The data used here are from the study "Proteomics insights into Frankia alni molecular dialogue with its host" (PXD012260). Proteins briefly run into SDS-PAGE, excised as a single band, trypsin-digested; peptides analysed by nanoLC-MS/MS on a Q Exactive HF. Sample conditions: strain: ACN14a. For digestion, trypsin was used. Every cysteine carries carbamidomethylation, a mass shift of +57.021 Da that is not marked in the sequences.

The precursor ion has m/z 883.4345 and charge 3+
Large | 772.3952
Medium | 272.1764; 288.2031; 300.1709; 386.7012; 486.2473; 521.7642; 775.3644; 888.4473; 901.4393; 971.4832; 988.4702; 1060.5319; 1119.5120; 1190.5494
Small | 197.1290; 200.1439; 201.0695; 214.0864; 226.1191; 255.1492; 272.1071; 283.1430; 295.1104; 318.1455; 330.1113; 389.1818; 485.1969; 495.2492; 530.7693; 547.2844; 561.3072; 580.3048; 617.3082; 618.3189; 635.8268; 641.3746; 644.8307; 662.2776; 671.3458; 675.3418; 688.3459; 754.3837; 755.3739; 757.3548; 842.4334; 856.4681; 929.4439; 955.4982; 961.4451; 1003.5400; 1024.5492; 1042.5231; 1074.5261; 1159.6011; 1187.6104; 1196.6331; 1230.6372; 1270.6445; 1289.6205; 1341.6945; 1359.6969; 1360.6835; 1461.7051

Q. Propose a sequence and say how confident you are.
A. WLPGYASGEIITAVAMSEPGAGSDLR
Probability correct: 90%

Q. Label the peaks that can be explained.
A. 772.3952 [y8], 288.2031 [y2], 988.4702 [y10], 272.1764 [a2], 1119.5120 [y11], 1190.5494 [y12], 300.1709 [b2], 901.4393 [y9], 386.7012 [y8^2], 675.3418 [y7], 1074.5261 [b10], 547.2844 [y5], 1289.6205 [y13], 618.3189 [y6], 1359.6969 [b13], 961.4451 [b9], 389.1818 [internal PGYA], 755.3739 [y8-NH3], 1187.6104 [b11], 617.3082 [b5], 1461.7051 [y15], 485.1969 [internal PGAGSD], 318.1455 [internal PGY], 283.1430 [internal PGAG], 688.3459 [b6], 1270.6445 [b12-H2O], 754.3837 [y8-H2O], 226.1191 [internal PGA], 1341.6945 [b13-H2O]